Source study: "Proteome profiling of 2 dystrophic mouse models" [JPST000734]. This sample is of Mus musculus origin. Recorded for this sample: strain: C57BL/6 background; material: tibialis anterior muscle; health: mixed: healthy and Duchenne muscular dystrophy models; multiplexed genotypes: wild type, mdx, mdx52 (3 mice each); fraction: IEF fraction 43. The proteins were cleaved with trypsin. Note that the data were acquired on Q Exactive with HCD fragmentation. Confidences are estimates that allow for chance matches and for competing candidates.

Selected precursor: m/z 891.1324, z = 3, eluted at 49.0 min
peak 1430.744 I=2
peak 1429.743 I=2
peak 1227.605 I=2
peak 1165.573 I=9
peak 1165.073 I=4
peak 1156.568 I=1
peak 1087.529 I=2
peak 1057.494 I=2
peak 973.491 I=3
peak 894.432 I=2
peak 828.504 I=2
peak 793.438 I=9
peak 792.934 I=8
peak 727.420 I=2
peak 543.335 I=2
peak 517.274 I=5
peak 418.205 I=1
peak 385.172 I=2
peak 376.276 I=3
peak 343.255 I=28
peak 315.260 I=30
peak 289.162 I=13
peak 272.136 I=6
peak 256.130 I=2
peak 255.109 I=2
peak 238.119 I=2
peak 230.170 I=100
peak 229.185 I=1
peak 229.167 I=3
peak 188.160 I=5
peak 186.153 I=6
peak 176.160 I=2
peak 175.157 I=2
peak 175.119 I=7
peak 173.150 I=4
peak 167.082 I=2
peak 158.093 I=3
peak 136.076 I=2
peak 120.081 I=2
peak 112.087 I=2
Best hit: (+229.16)-IPSAEMNDK(+229.16)GLYTFEVENR
Confidence: 0.99
Modifications: a TMT 6/10/11-plex tag on the N-terminus and a TMT 6/10/11-plex tag on K9
Elemental formula: C112[13C]8H189N27[15N]2O37S
Mass error: +0.9 ppm
Explained intensity: 86%
Bond coverage: 10 of 18
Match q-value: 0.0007
Source protein: Titin (Ttn, A2ASS6)
Taxon: Mus musculus
Stretches of unproven order: P2-E5, M6-D8, G10-L11, T13-E15
Assigned peaks: 112.087 [Imm-R-17], 120.081 [Imm-F], 136.076 [Imm-Y], 158.093 [y1-17], 175.119 [y1], 230.170 [whole tag], 238.119 [internal PSA-18], 256.130 [internal PSA], 272.136 [y2-17], 289.162 [y2], 315.260 [a1], 343.255 [b1], 385.172 [internal PSAE], 418.205 [y3], 517.274 [y4], 727.420 [b5], 792.934 [y11^2+], 793.438 [y11^2+ M+1], 894.432 [y7], 1057.494 [y8], 1087.529 [b8], 1156.568 [y18-17^2+], 1165.073 [y18^2+], 1165.573 [y18^2+ M+1], 1227.605 [y10]